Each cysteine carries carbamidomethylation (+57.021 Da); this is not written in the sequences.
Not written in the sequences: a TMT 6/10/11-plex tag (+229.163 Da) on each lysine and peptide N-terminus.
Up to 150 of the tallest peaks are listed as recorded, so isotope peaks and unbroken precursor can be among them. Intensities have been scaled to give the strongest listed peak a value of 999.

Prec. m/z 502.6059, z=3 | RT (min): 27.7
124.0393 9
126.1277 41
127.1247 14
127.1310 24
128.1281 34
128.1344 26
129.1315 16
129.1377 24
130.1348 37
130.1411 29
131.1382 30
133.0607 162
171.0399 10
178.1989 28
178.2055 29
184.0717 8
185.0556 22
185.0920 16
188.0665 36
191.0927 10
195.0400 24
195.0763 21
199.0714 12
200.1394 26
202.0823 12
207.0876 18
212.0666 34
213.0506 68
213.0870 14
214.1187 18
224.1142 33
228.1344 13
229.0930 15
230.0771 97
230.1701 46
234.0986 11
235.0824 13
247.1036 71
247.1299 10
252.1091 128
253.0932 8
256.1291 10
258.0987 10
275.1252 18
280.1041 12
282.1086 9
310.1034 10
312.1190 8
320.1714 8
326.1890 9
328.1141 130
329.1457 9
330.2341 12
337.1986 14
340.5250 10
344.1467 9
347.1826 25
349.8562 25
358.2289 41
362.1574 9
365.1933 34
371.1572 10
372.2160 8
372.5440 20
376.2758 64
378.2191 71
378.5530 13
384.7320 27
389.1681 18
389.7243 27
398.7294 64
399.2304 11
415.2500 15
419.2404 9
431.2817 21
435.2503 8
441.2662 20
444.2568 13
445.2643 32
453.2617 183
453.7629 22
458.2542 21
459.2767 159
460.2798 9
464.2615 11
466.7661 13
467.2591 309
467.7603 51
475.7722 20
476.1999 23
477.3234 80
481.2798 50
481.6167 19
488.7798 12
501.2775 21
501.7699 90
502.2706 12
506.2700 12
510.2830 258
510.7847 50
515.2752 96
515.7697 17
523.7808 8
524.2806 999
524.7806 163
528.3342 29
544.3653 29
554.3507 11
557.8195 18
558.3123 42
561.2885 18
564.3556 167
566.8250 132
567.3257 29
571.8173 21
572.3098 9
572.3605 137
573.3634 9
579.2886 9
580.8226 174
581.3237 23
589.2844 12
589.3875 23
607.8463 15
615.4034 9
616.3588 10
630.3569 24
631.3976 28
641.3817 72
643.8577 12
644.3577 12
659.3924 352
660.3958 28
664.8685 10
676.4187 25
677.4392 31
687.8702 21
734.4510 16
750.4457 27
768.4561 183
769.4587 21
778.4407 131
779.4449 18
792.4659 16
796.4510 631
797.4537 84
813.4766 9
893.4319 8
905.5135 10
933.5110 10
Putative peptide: GATLSHHNIVNN
Probability: 0.99
Mods: only the fixed ones | Elemental formula: C61[13C]4H105N20[15N]O20 | Precursor error: +0.6 ppm | Matched intensity: 67% | Bonds covered: 10 of 11 | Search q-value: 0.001 | From protein: Medium-chain acyl-CoA ligase ACSF2, mitochondrial (Acsf2, Q8VCW8) | Position in protein: 272-283 | Termini: one end was not made by the enzyme | Order taken from the database: G1-A2
Peak annotations: reporter ion = 126.1277, reporter ion = 127.1247, reporter ion = 127.1310, reporter ion = 128.1281, reporter ion = 128.1344, reporter ion = 129.1315, reporter ion = 129.1377, reporter ion = 130.1348, reporter ion = 130.1411, reporter ion = 131.1382, y1 = 133.0607, internal-NI-CO = 200.1394, internal-VN = 214.1187, internal-HN-CO = 224.1142, internal-NI = 228.1344, y2-H2O = 229.0930, y2-NH3 = 230.0771, whole tag = 230.1701, y2 = 247.1036, internal-HH-CO = 247.1299, internal-HN = 252.1091, internal-HH = 275.1252, y3-NH3 = 329.1457, a2 = 330.2341, internal-SHH-H2O = 344.1467, b2 = 358.2289, internal-SHH = 362.1574, internal-HNI = 365.1933, internal-HHN = 389.1681, b6-H2O++ = 389.7243, b6++ = 398.7294, b6++ M+1 = 399.2304, a3 = 431.2817, b3-H2O = 441.2662, b7-H2O++ = 458.2542, b3 = 459.2767, b3 M+1 = 460.2798, internal-HNIV = 464.2615, b7++ = 467.2591, b7++ M+1 = 467.7603, internal-SHHN = 476.1999, b8-H2O++ = 515.2752, b8-NH3++ = 515.7697, b8++ = 524.2806, b8++ M+1 = 524.7806, a4 = 544.3653, b4-H2O = 554.3507, b9-H2O++ = 571.8173, b9-NH3++ = 572.3098, b4 = 572.3605, b4 M+1 = 573.3634, b9++ = 580.8226, b9++ M+1 = 581.3237, b10++ = 630.3569, a5 = 631.3976, b5-H2O = 641.3817, b5 = 659.3924, b5 M+1 = 660.3958, a6 = 768.4561, a6 M+1 = 769.4587, b6-H2O = 778.4407, b6-H2O M+1 = 779.4449, b6 = 796.4510, b6 M+1 = 797.4537, a7 = 905.5135, b7 = 933.5110

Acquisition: Sample species: Mus musculus. Conditions of this sample: run type: fraction series; material: liver; genotype: Hlcs floxed; time: 24 h fasted; tmt mix: eGFP-injected control and iCre-injected Hlcs liver knockout; fraction: 16. Proteins were digested with trypsin. Precursors were fragmented using HCD; instrument: Orbitrap Fusion Lumos.